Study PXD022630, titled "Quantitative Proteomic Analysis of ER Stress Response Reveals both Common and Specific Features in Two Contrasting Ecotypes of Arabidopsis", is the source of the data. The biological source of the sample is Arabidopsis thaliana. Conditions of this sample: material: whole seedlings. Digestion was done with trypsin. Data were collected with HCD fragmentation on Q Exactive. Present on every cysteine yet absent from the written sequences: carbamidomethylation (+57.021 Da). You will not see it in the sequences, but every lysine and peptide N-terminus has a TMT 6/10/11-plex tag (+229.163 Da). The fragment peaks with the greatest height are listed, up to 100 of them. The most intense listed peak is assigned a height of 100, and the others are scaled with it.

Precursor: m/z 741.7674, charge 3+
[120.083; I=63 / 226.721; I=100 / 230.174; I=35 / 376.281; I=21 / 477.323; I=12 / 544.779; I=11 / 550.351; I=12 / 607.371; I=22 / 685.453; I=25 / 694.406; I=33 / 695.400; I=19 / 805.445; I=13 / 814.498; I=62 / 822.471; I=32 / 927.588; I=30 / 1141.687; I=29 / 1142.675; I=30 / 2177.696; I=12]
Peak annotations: 376.281 y1 +K | 550.351 y3 +SS | 607.371 y4 +G | 694.406 y5 +S | 822.471 y6 +Q | 685.453 b4 | 814.498 b5 +E | 927.588 b6 +L | 1141.687 b8 +VD | 805.445 y6-NH3 | 120.083 Imm-F | 230.174 whole tag | 695.400 y5 13C | 1142.675 b8 13C
Candidates: {"QTLLELVDFIQSGSSK": "99%"}
Modified residues: only the fixed ones; Mass error: +10.8 ppm; Intensity explained: 76%; Species: Arabidopsis thaliana; Neutral mass: 2222.280 Da